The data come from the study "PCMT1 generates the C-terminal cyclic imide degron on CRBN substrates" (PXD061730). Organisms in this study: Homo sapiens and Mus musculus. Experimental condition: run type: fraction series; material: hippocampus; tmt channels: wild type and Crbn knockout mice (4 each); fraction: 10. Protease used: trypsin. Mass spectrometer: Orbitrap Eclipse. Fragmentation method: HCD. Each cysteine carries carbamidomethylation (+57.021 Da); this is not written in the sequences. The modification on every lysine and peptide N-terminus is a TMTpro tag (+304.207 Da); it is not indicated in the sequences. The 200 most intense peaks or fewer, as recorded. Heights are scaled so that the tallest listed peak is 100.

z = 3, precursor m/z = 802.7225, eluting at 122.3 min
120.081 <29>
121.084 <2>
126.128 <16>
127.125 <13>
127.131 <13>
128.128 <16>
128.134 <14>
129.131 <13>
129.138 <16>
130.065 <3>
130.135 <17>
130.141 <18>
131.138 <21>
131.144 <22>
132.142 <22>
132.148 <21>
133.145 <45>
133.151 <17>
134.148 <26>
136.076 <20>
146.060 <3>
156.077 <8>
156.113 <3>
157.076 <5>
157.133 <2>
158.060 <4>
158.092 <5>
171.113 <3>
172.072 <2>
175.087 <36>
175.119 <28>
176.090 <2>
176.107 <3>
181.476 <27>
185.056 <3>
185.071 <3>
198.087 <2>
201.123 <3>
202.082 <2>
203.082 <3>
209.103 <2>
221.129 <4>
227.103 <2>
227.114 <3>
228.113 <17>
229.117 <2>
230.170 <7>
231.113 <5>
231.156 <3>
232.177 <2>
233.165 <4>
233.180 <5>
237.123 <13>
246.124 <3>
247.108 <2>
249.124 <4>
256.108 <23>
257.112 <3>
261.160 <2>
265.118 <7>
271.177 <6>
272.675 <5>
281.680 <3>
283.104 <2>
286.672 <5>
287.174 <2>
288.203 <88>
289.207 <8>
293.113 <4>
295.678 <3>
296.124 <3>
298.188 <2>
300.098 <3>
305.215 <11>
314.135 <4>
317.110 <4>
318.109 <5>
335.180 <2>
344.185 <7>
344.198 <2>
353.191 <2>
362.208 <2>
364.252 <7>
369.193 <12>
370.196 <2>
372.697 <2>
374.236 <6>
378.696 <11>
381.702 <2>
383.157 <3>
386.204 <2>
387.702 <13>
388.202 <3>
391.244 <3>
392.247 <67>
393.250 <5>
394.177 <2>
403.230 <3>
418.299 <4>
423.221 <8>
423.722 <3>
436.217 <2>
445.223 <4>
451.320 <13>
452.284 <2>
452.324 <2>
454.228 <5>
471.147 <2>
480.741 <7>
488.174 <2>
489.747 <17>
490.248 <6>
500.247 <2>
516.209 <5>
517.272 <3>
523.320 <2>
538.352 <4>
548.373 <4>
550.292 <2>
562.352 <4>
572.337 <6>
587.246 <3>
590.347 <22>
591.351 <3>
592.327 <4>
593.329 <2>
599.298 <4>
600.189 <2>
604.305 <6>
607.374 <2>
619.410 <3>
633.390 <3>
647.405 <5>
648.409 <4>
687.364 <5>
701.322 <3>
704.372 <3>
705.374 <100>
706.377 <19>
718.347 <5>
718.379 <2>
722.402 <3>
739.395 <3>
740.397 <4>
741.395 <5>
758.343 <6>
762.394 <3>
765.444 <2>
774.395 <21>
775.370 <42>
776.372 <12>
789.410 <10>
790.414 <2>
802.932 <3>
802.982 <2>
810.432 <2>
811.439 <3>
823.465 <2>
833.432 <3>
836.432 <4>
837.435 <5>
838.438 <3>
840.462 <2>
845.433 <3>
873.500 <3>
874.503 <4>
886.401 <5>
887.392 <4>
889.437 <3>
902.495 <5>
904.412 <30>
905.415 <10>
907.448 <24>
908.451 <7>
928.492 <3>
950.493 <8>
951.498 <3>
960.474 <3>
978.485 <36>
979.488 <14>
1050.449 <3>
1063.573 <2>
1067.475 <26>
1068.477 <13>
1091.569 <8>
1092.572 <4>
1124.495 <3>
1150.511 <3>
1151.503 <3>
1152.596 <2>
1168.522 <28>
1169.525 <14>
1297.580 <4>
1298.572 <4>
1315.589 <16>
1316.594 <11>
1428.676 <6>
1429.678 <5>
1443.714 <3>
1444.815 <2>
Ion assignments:
ion	m/z
y1	175.119
y2	288.203
y3	403.230
y4	517.272
y5	604.305
y6	718.347
y7	775.370
y8	904.412
y9	1067.475
y10	1168.522
y11	1315.589
y12	1428.676
b1	392.247
b3	590.347
b4	705.374
b5	907.448
b6	978.485
b7	1091.569
y1-NH3	158.092
y2-NH3	271.177
y3-NH3	386.204
y4-NH3	500.247
y6-NH3	701.322
y7-NH3	758.343
y8-H2O	886.401
y8-NH3	887.392
y9-NH3	1050.449
y10-H2O	1150.511
y10-NH3	1151.503
y11-H2O	1297.580
b3-H2O	572.337
b4-H2O	687.364
b5-H2O	889.437
b6-H2O	960.474
a1	364.252
a3	562.352
a6	950.493
a7	1063.573
internal-GN	172.072
internal-DI-CO	201.123
internal-NS	202.082
internal-FT-CO	221.129
internal-DI	229.117
internal-FT-H2O	231.113
internal-LF-CO	233.165
internal-TY-CO	237.123
internal-TY-H2O	247.108
internal-FT	249.124
internal-LF	261.160
internal-TY	265.118
internal-YE	293.113
internal-PTD-H2O	296.124
internal-PTD	314.135
internal-SND	317.110
internal-DW(ox)	318.109
internal-LFT-H2O	344.198
internal-LFT	362.208
internal-PTDW(ox)	516.209
internal-PTDW(ox)A	587.246
Imm-F	120.081
Imm-Y	136.076
intact tag	305.215
reporter ion	126.128
reporter ion	127.125
reporter ion	127.131
reporter ion	128.128
reporter ion	128.134
reporter ion	129.131
reporter ion	129.138
reporter ion	130.135
reporter ion	130.141
reporter ion	131.138
reporter ion	131.144
reporter ion	132.142
reporter ion	132.148
reporter ion	133.145
reporter ion	133.151
reporter ion	134.148
Imm-F iso1	121.084
y2 iso1	289.207
b1 iso1	393.250
b3 iso1	591.351
b4 iso1	706.377
y7 iso1	776.372
y8 iso1	905.415
b5 iso1	908.451
a6 iso1	951.498
b6 iso1	979.488
y9 iso1	1068.477
b7 iso1	1092.572
y10 iso1	1169.525
y11-H2O iso1	1298.572
y11 iso1	1316.594
y12 iso1	1429.678
What it could be:
1. SPTDW(ox)ALFTYEGNSNDIR (probable)
Molecular formula: C100[13C]7H157N25[15N]2O36
Calculated mass: 2405.1460 Da
Precursor mass error: -0.1 ppm
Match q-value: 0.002
Order not fixed by the main ion series: P2-T3